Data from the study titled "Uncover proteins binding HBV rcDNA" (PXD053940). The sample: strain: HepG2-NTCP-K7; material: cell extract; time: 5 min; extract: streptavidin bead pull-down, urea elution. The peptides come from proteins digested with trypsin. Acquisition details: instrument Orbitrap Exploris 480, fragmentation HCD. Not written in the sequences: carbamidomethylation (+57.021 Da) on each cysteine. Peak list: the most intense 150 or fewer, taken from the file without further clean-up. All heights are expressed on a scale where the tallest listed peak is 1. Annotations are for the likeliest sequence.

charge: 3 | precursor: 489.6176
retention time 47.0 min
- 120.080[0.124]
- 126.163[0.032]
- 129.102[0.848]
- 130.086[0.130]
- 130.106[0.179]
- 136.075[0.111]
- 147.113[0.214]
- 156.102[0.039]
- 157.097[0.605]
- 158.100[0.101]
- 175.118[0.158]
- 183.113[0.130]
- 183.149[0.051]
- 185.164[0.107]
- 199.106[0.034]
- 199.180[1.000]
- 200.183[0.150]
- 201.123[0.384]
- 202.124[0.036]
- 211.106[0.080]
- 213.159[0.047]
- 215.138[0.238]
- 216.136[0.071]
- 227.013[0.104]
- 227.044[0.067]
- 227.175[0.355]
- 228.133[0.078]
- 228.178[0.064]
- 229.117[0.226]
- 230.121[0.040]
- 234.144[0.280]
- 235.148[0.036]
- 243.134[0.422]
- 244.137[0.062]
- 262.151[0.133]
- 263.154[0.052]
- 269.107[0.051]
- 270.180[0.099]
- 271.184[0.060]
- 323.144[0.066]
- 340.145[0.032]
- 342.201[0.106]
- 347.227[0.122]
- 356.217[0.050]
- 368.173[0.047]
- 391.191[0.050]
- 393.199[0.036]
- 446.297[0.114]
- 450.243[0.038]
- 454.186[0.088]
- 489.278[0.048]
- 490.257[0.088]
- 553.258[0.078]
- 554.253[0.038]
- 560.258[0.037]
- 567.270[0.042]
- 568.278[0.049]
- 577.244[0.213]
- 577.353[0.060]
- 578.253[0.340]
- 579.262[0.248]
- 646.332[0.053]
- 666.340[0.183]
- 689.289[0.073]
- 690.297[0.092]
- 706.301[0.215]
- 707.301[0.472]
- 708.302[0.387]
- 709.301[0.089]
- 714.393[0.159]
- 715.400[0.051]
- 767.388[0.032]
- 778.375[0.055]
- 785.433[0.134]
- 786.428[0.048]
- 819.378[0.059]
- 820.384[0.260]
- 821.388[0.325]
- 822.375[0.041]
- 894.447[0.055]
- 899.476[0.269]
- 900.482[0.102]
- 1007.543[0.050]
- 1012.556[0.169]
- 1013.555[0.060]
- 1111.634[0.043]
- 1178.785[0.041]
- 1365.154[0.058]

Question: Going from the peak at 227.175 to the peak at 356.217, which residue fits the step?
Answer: Observed 129.042, residue mass 129.043, matched to glutamate (E).

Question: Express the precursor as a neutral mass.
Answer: A neutral mass of 1465.831 Da follows from (m/z − 1.00728) × 3.

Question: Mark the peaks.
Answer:
m/z 147.113: y1 +K
m/z 234.144: y2 +S
m/z 347.227: y3 +L
m/z 446.297: y4 +V
m/z 714.393: y6 +HM
m/z 785.433: y7 +A
m/z 899.476: y8 +N
m/z 450.243: y8 2+
m/z 1012.556: y9 +I
m/z 1111.634: y10 +V
m/z 227.175: b2 +IL
m/z 356.217: b3 +E
m/z 129.102: y1-H2O
m/z 130.086: y1-NH3
m/z 216.136: y2-H2O
m/z 215.138: y4-NH3 2+
m/z 199.180: a2
m/z 323.144: NAH internal
m/z 340.145: AHM internal
m/z 342.201: LEV internal
m/z 368.173: HMV internal
m/z 454.186: NAHM internal
m/z 130.106: y1-H2O isotope
m/z 200.183: a2 isotope
m/z 228.178: b2 isotope
m/z 235.148: y2 isotope
m/z 715.400: y6 isotope
m/z 900.482: y8 isotope
m/z 1013.555: y9 isotope

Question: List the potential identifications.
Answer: {"ILEVINAHMVLSK": "firm, 99%"}